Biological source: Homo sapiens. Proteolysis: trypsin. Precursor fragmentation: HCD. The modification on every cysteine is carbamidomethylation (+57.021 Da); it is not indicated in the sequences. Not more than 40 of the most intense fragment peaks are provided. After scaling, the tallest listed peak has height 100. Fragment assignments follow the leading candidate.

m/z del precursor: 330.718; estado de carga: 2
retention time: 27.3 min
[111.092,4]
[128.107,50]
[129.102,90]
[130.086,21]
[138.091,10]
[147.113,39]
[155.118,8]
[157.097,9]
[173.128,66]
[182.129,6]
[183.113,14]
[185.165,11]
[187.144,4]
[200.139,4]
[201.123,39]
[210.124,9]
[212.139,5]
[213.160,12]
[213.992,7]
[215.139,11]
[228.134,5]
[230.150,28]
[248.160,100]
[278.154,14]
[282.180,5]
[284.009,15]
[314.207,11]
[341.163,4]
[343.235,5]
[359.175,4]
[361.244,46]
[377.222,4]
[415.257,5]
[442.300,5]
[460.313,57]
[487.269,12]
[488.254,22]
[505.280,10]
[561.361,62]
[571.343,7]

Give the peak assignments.
248.160 [y2] | 129.102 [y1-H2O] | 173.128 [a2] | 561.361 [y5] | 460.313 [y4] | 361.244 [y3] | 147.113 [y1] | 201.123 [b2] | 230.150 [y2-H2O] | 130.086 [y1-NH3] | 183.113 [b2-H2O] | 213.160 [int VI] | 185.165 [int VI-CO] | 215.139 [int IT] | 314.207 [int TVI] | 282.180 [b3-H2O] | 343.235 [y3-H2O] | 442.300 [y4-H2O] | 415.257 [int TVIT] | 187.144 [int IT-CO]

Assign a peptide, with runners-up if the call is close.
VTVITK (0.99)

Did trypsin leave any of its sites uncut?
None.

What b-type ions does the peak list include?
b2.